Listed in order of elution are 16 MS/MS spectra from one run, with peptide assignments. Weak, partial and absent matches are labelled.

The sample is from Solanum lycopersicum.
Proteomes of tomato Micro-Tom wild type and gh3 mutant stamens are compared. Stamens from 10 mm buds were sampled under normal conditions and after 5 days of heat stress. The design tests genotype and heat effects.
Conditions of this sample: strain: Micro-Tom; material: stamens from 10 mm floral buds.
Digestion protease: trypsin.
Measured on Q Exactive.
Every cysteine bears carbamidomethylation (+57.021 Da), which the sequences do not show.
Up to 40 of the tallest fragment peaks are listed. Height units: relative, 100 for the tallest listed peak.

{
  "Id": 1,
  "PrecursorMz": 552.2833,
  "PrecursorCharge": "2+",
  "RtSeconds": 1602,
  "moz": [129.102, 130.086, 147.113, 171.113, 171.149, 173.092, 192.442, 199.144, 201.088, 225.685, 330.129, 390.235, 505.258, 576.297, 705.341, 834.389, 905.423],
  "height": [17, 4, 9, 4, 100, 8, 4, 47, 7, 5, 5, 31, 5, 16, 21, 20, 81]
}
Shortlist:
1. VVAEEADGSVK, secure
Molecular formula: C46H78N12O19; Intensity explained: 98%; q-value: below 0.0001; Observed mass: 1102.552 Da
Peak labels: a2 = 171.15; y9 = 905.42; b2 = 199.14; y4 = 390.24; y7 = 705.34; y8 = 834.39; y1-H2O = 129.10; y6 = 576.30; y1 = 147.11; internal-AE-CO = 173.09; internal-AE = 201.09; y5 = 505.26; internal-AEE = 330.13; y1-NH3 = 130.09; internal-VA = 171.11

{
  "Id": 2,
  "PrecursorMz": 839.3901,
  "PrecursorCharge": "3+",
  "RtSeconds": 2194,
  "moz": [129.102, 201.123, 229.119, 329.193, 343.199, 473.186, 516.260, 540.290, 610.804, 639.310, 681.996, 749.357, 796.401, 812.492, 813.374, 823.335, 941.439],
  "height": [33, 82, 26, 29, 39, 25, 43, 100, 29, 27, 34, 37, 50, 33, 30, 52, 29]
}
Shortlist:
1. DLEDYKQQGYGTQGHQQPNPGR, uncertain
Observed mass: 2515.148 Da
Peak labels: y5 = 540.29; a2 = 201.12; y7 = 796.40; y3 = 329.19; b2 = 229.12; b4 = 473.19

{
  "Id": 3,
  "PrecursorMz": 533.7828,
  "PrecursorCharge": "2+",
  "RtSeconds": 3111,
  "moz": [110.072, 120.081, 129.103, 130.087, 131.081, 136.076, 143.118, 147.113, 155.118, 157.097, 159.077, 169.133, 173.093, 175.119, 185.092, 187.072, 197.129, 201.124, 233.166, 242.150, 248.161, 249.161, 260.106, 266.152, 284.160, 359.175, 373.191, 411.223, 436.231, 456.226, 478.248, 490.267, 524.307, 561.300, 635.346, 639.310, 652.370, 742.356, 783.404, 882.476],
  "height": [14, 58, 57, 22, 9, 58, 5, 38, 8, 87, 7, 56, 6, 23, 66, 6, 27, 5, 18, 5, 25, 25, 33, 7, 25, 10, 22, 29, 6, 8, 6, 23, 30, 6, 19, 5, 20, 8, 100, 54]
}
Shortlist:
1. SPVMQLYTK, secure
Molecular formula: C48H79N11O14S; Intensity explained: 80%; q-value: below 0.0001; Observed mass: 1065.551 Da
Peak labels: y6 = 783.40; a2 = 157.10; b2 = 185.09; imm Y = 136.08; y1-H2O = 129.10; internal-PV-CO = 169.13; y7 = 882.48; y1 = 147.11; internal-MQ = 260.11; y4 = 524.31; y3 = 411.22; internal-PV = 197.13; y2 = 248.16; b3 = 284.16; y8++ = 490.27; y1-NH3 = 130.09; internal-MQL = 373.19; y5 = 652.37; y5-NH3 = 635.35; internal-VMQ = 359.18; internal-PVMQ = 456.23; b3-H2O = 266.15; b6-NH3 = 639.31; internal-QL = 242.15

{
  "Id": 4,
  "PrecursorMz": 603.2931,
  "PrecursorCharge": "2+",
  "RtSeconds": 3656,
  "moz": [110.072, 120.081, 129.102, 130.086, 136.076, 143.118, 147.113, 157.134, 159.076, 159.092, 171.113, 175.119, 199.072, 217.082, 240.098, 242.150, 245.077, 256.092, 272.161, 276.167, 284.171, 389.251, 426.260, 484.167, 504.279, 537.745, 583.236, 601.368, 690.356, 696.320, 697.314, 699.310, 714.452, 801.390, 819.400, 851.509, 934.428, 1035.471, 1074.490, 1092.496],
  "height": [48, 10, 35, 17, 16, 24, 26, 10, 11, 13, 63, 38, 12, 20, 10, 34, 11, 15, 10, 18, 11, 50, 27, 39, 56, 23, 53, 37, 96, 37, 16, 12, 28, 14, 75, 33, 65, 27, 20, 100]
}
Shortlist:
1. LGTDEWDLTR, secure
Molecular formula: C52H80N14O19; Intensity explained: 59%; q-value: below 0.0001; Observed mass: 1204.572 Da
Peak labels: y9 = 1092.50; y5 = 690.36; y6 = 819.40; y7 = 934.43; b2 = 171.11; y4 = 504.28; y3 = 389.25; y1 = 175.12; y8 = 1035.47; a2 = 143.12; y9-H2O++ = 537.75; y9-H2O = 1074.49; internal-TD = 217.08; y2 = 276.17; y6-H2O = 801.39; imm W = 159.09; internal-TD-H2O = 199.07; internal-DE = 245.08; internal-GT = 159.08; b3 = 272.16
Likely interfering peptide: VAALHLGQLGVK (2+), giving y1 = 147.11; b3 = 242.15; y6 = 601.37; y7 = 714.45; y8 = 851.51

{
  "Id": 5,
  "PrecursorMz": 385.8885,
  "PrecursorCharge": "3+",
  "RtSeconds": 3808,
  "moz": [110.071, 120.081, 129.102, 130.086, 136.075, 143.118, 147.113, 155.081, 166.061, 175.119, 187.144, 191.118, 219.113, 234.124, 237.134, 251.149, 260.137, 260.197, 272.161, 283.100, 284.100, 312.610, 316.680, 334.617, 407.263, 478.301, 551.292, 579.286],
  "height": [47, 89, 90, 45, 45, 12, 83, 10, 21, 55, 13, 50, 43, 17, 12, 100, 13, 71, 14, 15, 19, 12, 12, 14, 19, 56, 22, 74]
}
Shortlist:
1. LHVGDGVAFLK, secure
Molecular formula: C54H86N14O14; Intensity explained: 75%; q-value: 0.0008; Observed mass: 1154.644 Da
Peak labels: b2 = 251.15; y1-H2O = 129.10; imm F = 120.08; y1 = 147.11; b6 = 579.29; y2 = 260.20; y4 = 478.30; internal-AF-CO = 191.12; imm H = 110.07; y1-NH3 = 130.09; internal-AF = 219.11; a6 = 551.29; y3 = 407.26; internal-HV = 237.13

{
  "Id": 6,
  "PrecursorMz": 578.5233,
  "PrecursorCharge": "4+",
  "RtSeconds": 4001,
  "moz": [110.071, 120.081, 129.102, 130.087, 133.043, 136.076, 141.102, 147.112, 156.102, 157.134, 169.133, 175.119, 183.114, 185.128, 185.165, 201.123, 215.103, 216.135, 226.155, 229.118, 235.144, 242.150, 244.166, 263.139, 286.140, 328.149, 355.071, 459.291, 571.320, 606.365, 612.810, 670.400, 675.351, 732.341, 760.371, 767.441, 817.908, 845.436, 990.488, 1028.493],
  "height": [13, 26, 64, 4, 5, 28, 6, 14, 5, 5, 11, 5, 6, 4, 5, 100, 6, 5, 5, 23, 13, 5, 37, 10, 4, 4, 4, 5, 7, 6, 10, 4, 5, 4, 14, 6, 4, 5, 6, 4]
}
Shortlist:
1. DIVDDKYALMCVQHDYTPK, uncertain
Observed mass: 2310.064 Da
Peak labels: a2 = 201.12; y1-H2O = 129.10; y2 = 244.17; imm Y = 136.08; b2 = 229.12; y6 = 760.37; y1 = 147.11; imm H = 110.07; internal-VD = 215.10; y2-H2O = 226.16; internal-AL-CO = 157.13; imm C(cam) = 133.04; y1-NH3 = 130.09; internal-AL = 185.13

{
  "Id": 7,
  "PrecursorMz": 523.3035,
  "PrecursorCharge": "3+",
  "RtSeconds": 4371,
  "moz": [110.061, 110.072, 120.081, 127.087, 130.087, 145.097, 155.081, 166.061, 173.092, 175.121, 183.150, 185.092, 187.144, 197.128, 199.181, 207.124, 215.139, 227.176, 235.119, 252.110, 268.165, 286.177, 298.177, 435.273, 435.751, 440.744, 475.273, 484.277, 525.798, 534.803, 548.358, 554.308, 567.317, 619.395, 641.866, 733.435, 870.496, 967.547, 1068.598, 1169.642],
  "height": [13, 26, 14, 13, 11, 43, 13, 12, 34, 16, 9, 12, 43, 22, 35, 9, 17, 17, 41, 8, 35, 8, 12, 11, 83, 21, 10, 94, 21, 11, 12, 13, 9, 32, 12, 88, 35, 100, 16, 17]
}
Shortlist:
1. ATILTTPHNALLFR, secure
Molecular formula: C72H118N20O19; Intensity explained: 88%; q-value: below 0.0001; Observed mass: 1566.889 Da
Peak labels: y8 = 967.55; y8++ = 484.28; y6 = 733.44; y7++ = 435.75; a2 = 145.10; internal-TI-CO = 187.14; internal-PH = 235.12; b3-H2O = 268.17; internal-IL-CO = 199.18; y7 = 870.50; b2 = 173.09; y5 = 619.40; imm H = 110.07; internal-TI-H2O = 197.13; y9-H2O++ = 525.80; y10 = 1169.64; internal-IL = 227.18; internal-TI = 215.14; y9 = 1068.60; y1 = 175.12; imm F = 120.08; b2-H2O = 155.08; y11++ = 641.87; y4 = 548.36; y9++ = 534.80; y3 = 435.27; internal-PH-CO = 207.12; b11++ = 567.32; internal-HN = 252.11; b3 = 286.18

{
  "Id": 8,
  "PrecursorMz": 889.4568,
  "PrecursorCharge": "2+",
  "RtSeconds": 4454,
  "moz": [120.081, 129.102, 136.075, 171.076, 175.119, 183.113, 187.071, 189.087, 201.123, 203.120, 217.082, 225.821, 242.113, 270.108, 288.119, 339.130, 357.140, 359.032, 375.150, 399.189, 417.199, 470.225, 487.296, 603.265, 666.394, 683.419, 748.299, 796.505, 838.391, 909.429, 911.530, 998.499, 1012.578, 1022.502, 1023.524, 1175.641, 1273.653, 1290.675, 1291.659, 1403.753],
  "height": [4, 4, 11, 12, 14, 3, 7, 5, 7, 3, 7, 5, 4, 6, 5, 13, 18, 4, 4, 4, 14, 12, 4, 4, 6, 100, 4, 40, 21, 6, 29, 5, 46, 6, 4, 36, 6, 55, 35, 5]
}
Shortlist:
1. ADTSLDYTDIPVAQIR, probable
Molecular formula: C77H124N20O28; Intensity explained: 78%; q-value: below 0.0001; Observed mass: 1776.899 Da
Peak labels: y6 = 683.42; y11 = 1290.68; y9 = 1012.58; y7 = 796.51; y10 = 1175.64; y8 = 911.53; b4-H2O = 357.14; internal-DTSL = 417.20; y1 = 175.12; internal-TS-H2O = 171.08; b5-H2O = 470.23; imm Y = 136.08; internal-DT = 217.08; internal-SL = 201.12; b2 = 187.07; y6-NH3 = 666.39; b3-H2O = 270.11; y12 = 1403.75; b3 = 288.12; internal-TS = 189.09; b4 = 375.15; b6 = 603.27; y4 = 487.30; internal-SL-H2O = 183.11

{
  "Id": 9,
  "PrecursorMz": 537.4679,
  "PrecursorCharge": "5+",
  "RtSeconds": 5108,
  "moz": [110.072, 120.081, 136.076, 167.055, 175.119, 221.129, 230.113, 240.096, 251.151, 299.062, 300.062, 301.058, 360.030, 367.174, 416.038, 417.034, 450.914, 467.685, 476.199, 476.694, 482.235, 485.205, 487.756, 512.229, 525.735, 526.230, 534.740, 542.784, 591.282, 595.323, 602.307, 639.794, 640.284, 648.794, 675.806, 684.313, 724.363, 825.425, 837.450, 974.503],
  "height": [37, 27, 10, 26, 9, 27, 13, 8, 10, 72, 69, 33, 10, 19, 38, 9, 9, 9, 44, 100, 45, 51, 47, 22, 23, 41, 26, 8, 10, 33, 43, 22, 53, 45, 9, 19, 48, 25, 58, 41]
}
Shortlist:
1. QESDRHTDVLDAITQHLEIGSYR, secure
Molecular formula: C113H179N35O41; Intensity explained: 70%; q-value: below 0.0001; Observed mass: 2682.303 Da
Peak labels: b8-NH3++ = 476.69; y7 = 837.45; b11-NH3++ = 640.28; b8++ = 485.21; y6 = 724.36; y8++ = 487.76; y4 = 482.24; b11++ = 648.79; b8-H2O++ = 476.20; y10++ = 602.31; b9-NH3++ = 526.23; y8 = 974.50; imm H = 110.07; y5 = 595.32; b9++ = 534.74; b9-H2O++ = 525.74; b11-H2O++ = 639.79; b12++ = 684.31; internal-TQH = 367.17; a2 = 230.11; internal-HL = 251.15; b10++ = 591.28; imm Y = 136.08; b12-NH3++ = 675.81; y1 = 175.12; b2-H2O = 240.10; y9-H2O++ = 542.78

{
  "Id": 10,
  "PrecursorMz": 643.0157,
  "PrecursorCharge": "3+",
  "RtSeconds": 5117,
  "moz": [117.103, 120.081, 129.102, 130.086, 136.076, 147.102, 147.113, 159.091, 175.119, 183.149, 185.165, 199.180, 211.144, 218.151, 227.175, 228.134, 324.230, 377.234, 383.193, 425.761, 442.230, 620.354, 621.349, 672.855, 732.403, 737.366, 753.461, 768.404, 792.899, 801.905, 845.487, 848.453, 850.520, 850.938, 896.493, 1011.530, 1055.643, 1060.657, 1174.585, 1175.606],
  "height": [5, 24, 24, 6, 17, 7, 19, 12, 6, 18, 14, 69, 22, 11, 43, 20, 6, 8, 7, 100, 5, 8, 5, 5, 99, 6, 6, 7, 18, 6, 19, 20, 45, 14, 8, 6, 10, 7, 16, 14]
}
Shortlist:
1. ILVQEGIYDKFANAFAK, secure
Molecular formula: C91H139N21O25; Intensity explained: 39%; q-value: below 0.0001; Observed mass: 1926.025 Da
Peak labels: a2 = 199.18; b2 = 227.18; y1-H2O = 129.10; imm F = 120.08; y1 = 147.11; y14-NH3++ = 792.90; imm Y = 136.08; y10 = 1174.59; y15++ = 850.94; y2 = 218.15; y8 = 896.49; y7 = 768.40; y13++ = 737.37; y9 = 1011.53; y1-NH3 = 130.09; b7 = 753.46; y12++ = 672.86

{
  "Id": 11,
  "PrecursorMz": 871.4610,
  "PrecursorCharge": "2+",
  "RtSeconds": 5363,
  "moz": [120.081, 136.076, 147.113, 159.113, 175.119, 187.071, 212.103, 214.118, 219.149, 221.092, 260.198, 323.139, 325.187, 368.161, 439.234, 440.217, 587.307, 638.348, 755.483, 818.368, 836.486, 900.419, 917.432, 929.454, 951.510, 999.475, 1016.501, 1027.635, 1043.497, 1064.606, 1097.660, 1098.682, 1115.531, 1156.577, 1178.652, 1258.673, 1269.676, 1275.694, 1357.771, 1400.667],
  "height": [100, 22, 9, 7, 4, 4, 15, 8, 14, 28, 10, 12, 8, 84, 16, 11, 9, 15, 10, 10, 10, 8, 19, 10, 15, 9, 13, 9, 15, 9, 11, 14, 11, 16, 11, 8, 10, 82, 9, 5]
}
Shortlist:
1. YGFVPNLDTYNVVIK, secure
Molecular formula: C83H124N18O23; Intensity explained: 65%; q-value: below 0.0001; Observed mass: 1740.907 Da
Peak labels: imm F = 120.08; b3 = 368.16; y11 = 1275.69; b2 = 221.09; imm Y = 136.08; internal-PN = 212.10; y11++ = 638.35; y8 = 951.51; internal-PNLD = 440.22; y10 = 1178.65; y2 = 260.20; y7 = 836.49; y1 = 147.11; y9 = 1064.61; internal-PNL = 325.19; y11-NH3 = 1258.67; internal-NV = 214.12

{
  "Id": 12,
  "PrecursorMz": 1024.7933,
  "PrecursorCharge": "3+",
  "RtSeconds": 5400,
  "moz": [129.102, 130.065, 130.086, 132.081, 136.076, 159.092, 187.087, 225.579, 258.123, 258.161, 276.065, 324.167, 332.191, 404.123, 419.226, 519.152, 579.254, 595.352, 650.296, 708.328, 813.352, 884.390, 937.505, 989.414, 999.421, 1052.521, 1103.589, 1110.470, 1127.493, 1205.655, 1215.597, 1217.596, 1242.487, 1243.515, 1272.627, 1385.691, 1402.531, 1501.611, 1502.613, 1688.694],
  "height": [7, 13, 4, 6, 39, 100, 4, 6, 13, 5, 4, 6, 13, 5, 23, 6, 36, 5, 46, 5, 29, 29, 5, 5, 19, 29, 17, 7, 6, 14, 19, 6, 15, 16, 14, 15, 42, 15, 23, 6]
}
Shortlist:
1. ILGPDVNEVDYVAWVCDQDAYACSGQK, secure
Molecular formula: C133H198N34O46S2; Intensity explained: 82%; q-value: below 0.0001; Observed mass: 3071.358 Da
Peak labels: imm W = 159.09; y6 = 650.30; y12 = 1402.53; imm Y = 136.08; y5 = 579.25; y8 = 884.39; b10 = 1052.52; y7 = 813.35; y4 = 419.23; y13 M+1 = 1502.61; y9 = 999.42; b11 = 1215.60; b13 = 1385.69; y13 = 1501.61; y11 = 1242.49; y3 = 332.19; internal-AW = 258.12; y10-NH3 = 1110.47; y1-H2O = 129.10; internal-CDQD = 519.15; y10 = 1127.49; b9 = 937.51; internal-CDQ = 404.12; b6 = 595.35; internal-CD = 276.07; y1-NH3 = 130.09

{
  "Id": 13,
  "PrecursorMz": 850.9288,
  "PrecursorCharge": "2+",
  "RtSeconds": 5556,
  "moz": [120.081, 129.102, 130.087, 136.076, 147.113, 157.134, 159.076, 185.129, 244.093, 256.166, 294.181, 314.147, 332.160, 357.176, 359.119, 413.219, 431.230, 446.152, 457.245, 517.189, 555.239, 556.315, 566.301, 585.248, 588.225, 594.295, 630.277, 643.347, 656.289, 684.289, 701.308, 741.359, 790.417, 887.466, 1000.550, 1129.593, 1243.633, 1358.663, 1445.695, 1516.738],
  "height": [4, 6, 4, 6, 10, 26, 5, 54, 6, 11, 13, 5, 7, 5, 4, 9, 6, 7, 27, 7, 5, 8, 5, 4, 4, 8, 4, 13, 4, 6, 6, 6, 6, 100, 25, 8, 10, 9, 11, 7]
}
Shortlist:
1. LAASDNELPFSVYFK, secure
Molecular formula: C80H117N17O24; Intensity explained: 92%; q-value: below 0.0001; Observed mass: 1699.843 Da
Peak labels: y7 = 887.47; b2 = 185.13; y3 = 457.25; a2 = 157.13; y8 = 1000.55; y2 = 294.18; y5 = 643.35; b3 = 256.17; y12 = 1445.70; y1 = 147.11; y10 = 1243.63; y11 = 1358.66; y9 = 1129.59; y4 = 556.32; internal-PFSVY = 594.30; internal-SDNE = 446.15; internal-PFS = 332.16; y13 = 1516.74; imm Y = 136.08; internal-PFSV = 431.23; internal-NE = 244.09; y1-H2O = 129.10; b7-NH3 = 684.29; b7 = 701.31; y6 = 790.42; internal-PFSVYF = 741.36; internal-PFS-H2O = 314.15; b6-NH3 = 555.24; internal-AS = 159.08; internal-NEL = 357.18; internal-DNE = 359.12; y1-NH3 = 130.09; imm F = 120.08

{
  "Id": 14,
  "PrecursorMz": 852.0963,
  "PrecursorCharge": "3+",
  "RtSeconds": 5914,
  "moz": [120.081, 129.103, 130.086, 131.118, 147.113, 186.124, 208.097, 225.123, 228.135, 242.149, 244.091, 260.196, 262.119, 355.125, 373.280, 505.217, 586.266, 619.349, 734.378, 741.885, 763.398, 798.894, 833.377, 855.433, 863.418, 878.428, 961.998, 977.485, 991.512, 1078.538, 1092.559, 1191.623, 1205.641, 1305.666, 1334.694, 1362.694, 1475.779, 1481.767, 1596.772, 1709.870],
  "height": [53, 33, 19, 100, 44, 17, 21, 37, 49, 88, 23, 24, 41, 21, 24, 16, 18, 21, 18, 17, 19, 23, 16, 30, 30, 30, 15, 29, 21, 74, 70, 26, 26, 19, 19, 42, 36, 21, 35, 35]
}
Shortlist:
1. LQENFNVLDFEITKEDMDLIK, secure
Molecular formula: C114H180N26O38S; Intensity explained: 58%; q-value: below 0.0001; Observed mass: 2553.267 Da
Peak labels: b2 = 242.15; y9 = 1092.56; imm F = 120.08; y1 = 147.11; internal-NF = 262.12; b2-NH3 = 225.12; y13 = 1596.77; y14 = 1709.87; y1-H2O = 129.10; y14++ = 855.43; y7 = 863.42; y10 = 1205.64; y2 = 260.20; y3 = 373.28; internal-EN = 244.09; y13++ = 798.89; y12 = 1481.77; y5 = 619.35; y8 = 991.51; y1-NH3 = 130.09; y11 = 1334.69; y6 = 734.38; y16++ = 962.00
Likely interfering peptide: VQLGNITVDMVLGGMR (2+), giving b2 = 228.14; y7 = 763.40; y9 = 977.49; y10 = 1078.54; y11 = 1191.62; y12 = 1305.67; y13 = 1362.69

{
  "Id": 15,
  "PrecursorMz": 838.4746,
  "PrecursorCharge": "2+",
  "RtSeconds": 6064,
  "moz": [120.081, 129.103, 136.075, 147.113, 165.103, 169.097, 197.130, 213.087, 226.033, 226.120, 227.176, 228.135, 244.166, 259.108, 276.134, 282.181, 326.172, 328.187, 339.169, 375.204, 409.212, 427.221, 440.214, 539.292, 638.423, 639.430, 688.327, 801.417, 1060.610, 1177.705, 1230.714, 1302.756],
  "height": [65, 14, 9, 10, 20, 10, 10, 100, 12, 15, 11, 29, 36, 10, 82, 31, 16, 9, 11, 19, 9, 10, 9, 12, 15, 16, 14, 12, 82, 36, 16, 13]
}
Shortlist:
1. FQVAGLPTNIDFIIK, probable
Molecular formula: C80H126N18O21; Intensity explained: 45%; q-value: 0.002; Observed mass: 1674.935 Da
Peak labels: b2 = 276.13; y9 = 1060.61; imm F = 120.08; internal-VAG = 228.14; b3 = 375.20; y11 = 1230.71; y1-H2O = 129.10; internal-PTNIDF = 688.33; y1 = 147.11; b2-NH3 = 259.11

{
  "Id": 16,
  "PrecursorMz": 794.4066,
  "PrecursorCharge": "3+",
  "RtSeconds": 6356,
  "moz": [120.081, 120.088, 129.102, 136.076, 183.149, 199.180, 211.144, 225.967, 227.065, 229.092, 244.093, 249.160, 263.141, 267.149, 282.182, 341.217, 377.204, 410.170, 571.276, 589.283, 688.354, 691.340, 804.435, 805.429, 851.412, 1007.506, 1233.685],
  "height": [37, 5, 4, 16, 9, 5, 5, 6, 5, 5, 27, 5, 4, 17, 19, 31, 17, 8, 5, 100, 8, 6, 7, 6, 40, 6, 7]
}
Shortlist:
1. FFDPLALAGTLNNGVYVPDTEK, probable
Molecular formula: C110H165N25O34; Intensity explained: 77%; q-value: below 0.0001; Observed mass: 2380.198 Da
Peak labels: y5 = 589.28; y7 = 851.41; imm F = 120.08; internal-PLA = 282.18; y3 = 377.20; a2 = 267.15; imm Y = 136.08; internal-PL-CO = 183.15; y6 = 688.35; b3 = 410.17; b7 = 804.44; y9 = 1007.51; b6 = 691.34; internal-PL = 211.14; y5-H2O = 571.28; internal-NN = 229.09; internal-VY = 263.14; y1-H2O = 129.10